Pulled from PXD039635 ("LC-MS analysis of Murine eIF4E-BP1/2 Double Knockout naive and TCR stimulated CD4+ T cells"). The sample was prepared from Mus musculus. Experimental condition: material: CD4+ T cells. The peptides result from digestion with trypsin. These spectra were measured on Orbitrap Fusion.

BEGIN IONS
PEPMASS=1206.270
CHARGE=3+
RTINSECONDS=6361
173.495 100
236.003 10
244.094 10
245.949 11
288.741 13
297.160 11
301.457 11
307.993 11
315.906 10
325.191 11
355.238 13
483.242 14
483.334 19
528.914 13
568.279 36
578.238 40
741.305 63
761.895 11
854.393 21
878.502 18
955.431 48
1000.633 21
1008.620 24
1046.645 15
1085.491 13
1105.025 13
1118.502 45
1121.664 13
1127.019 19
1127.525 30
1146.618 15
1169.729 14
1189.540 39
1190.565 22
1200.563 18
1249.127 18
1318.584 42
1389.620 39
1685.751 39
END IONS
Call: QILLGIQELLNEPNIQDPAQAEAYTIYC[Carboxymethyl]QNR 0.90
Modified residues: carboxymethylation on C28 | Molecular formula: C158H250N42O53S | Bond coverage: 12 of 30 | Residues whose order the peaks leave open: Q1-L3, L4-L9, L10-E12, P13-D17, P18-Q20, C28-R31
Identified fragments:
- NE internal, 244.09
- PAQ internal, 297.16
- PNI internal, 325.19
- b3, 355.24
- PNIQD internal, 568.28
- y4, 578.24
- y5, 741.31
- y6, 854.39
- b8-17, 878.50
- y7, 955.43
- b9, 1008.62
- y8, 1118.50
- y19^2, 1127.02
- y19^2 13C, 1127.53
- y9, 1189.54
- y10, 1318.58
- y11, 1389.62
- y14, 1685.75